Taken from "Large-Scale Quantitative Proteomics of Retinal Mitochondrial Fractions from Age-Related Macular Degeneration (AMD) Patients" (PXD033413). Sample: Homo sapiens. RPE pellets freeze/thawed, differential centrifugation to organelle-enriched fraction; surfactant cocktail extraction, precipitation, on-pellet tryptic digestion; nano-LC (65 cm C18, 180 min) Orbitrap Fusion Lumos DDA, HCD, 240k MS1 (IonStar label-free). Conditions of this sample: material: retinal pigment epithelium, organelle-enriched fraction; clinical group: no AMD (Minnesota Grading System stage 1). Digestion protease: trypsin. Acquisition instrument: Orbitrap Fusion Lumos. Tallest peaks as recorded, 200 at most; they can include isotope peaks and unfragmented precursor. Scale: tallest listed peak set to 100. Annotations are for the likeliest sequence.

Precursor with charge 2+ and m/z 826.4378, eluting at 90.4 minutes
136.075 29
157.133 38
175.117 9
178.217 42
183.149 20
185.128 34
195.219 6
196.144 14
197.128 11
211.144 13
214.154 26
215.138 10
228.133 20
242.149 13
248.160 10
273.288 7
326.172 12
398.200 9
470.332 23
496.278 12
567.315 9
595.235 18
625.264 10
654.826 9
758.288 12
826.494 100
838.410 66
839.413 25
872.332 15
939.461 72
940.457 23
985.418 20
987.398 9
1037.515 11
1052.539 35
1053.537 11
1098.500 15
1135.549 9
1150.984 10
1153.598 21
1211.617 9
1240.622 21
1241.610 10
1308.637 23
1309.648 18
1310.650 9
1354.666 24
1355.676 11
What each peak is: 248.160: y2 +TK; 496.278: y4 +TF; 838.410: y7 +PNM; 939.461: y8 +T; 1052.539: y9 +I; 1153.598: y10 +T; 1240.622: y11 +S; 1354.666: y12 +N; 185.128: b2 +AI; 157.133: a2; 197.128: int. TI-H2O; 215.138: int. TI; 228.133: int. IN; 839.413: y7 M+1; 940.457: y8 M+1; 1053.537: y9 M+1; 1355.676: y12 M+1
Proposed peptide: AIINSTITPNMTFTK
P(correct): 0.99
Lower-ranked matches: none
Formula: C73H122N18O23S; Precursor error: -2.4 ppm; Intensity explained: 45%; Source protein: Homer protein homolog 1 (HOMER1, Q86YM7); Organism: Homo sapiens; Order taken from the database: A1-I2, P9-M11, T12-F13, T14-K15